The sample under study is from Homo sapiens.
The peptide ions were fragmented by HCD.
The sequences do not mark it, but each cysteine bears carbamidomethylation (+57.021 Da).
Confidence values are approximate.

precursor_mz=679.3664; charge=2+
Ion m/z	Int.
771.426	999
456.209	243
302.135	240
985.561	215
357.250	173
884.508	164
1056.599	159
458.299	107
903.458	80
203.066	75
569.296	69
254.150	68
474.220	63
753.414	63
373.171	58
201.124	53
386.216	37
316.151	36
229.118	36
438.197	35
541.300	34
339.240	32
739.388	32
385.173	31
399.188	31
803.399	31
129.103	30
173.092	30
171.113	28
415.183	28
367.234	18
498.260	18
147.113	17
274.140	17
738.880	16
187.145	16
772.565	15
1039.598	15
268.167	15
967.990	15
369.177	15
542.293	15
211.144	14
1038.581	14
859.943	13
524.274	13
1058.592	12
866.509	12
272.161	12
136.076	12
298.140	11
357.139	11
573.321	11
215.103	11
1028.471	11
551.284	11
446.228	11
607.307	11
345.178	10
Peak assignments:
147.11  y(1)
357.25  y(3)
458.30  y(4)
573.32  y(5)
771.43  y(7)
386.22  y(7)²⁺
884.51  y(8)
985.56  y(9)
1056.60  y(10)
203.07  b(2)
302.14  b(3)
373.17  b(4)
474.22  b(5)
129.10  y(1)-H2O
339.24  y(3)-H2O
753.41  y(7)-H2O
866.51  y(8)-H2O
1038.58  y(10)-H2O
456.21  b(5)-H2O
569.30  b(6)-H2O
274.14  a(3)
345.18  a(4)
446.23  a(5)
171.11  int(VA)
173.09  int(AT)
211.14  int(IP)
215.10  int(DV)
254.15  int(VAT-H2O)
272.16  int(VAT)
415.18  int(PTDT)
Hits:
1. SDVATIPTDTPLK: 0.99
Monoisotopic mass: 1356.7137 Da
Precursor error: +3.4 ppm
Intensity explained: 82%
Bonds covered: 9 of 12
Protein match: C-Jun-amino-terminal kinase-interacting protein 4 (SPAG9, O60271)
Taxon: Homo sapiens
Observed mass: 1356.718 Da
Residues the ladder does not order: S1-D2, P7-T8, P11-L12